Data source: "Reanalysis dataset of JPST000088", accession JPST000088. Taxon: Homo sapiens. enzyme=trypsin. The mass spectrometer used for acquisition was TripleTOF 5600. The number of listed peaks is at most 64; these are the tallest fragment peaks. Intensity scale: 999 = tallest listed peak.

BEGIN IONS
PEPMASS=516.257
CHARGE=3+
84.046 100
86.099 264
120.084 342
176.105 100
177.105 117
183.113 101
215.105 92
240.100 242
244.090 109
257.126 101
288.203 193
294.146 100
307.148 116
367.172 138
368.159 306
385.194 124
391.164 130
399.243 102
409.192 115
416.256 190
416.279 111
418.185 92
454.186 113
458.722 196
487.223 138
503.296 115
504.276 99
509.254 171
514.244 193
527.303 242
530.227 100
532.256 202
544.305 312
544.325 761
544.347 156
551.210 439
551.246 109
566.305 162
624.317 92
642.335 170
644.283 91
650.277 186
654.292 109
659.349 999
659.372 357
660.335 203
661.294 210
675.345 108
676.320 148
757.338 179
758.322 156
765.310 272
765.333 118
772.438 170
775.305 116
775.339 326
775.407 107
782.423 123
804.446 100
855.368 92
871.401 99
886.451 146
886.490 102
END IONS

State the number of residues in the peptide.
A total of 12 residues.

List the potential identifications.
QQQFENLDQQLR
Match probability: 99%

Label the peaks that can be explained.
84.046 -> immonium E-H2O; 86.099 -> immonium L/I; 120.084 -> immonium F; 240.100 -> b_2-NH3+; 257.126 -> b_2+; 288.203 -> y_2+; 367.172 -> b_3-H2O+; 368.159 -> b_3-NH3+; 391.164 -> internal-FEN; 399.243 -> y_3-NH3+; 416.256 -> y_3+; 514.244 -> b_4-H2O+; 527.303 -> y_4-NH3+; 532.256 -> b_4+; 544.325 -> y_4+; 659.349 -> y_5+; 661.294 -> b_5+; 757.338 -> b_6-H2O+; 758.322 -> b_6-NH3+; 772.438 -> y_6+; 775.339 -> b_6+; 871.401 -> b_7-NH3+; 886.490 -> y_7+

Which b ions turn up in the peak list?
b2, b4, b5 and b6.

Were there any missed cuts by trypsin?
The peptide contains none.